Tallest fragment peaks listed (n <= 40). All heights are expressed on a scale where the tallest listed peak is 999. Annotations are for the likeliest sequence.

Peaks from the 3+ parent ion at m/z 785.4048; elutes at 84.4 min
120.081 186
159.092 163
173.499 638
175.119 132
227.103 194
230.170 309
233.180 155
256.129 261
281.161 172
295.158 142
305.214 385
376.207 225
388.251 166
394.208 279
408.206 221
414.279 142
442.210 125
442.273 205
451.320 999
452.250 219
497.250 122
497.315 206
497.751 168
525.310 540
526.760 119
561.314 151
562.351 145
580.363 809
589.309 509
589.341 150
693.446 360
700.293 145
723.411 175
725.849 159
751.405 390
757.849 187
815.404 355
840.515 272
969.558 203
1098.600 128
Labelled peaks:
y1+ 451.320
y2+ 580.363
y3+ 693.446
y4+ 840.515
y5+ 969.558
y6+ 1098.600
b1+ 452.250
b2+ 589.309
b2++ 295.158
b4+ 815.404
b4++ 408.206
b10++ 757.849
y2-H2O+ 562.351
b2-CH4SO+ 525.310
b4-CH4SO+ 751.405
b7-H2O++ 526.760
a2+ 561.314
PE internal 227.103
PGT internal 256.129
PGTW internal 442.210
PGTWEE internal 700.293
imm(F) 120.081
imm(W) 159.092
tag ion 305.214
Peptide candidates:
1. [+304.2071]-M[+15.9949]HPEPGTWEEFLEK[+304.2071] - very strong, 99%
PTMs: a TMTpro tag on the N-terminus, oxidation on M1 and a TMTpro tag on K14 | Theoretical neutral mass: 2353.1910 Da | Explained intensity: 68% | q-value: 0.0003 | Residues the ladder does not order: P3-E4, P5-W8

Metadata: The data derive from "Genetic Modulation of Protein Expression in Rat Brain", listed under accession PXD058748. Organism: Rattus norvegicus. Sample conditions: material: whole brain. Digest: trypsin. The instrument was Orbitrap Fusion, and the fragmentation method was HCD.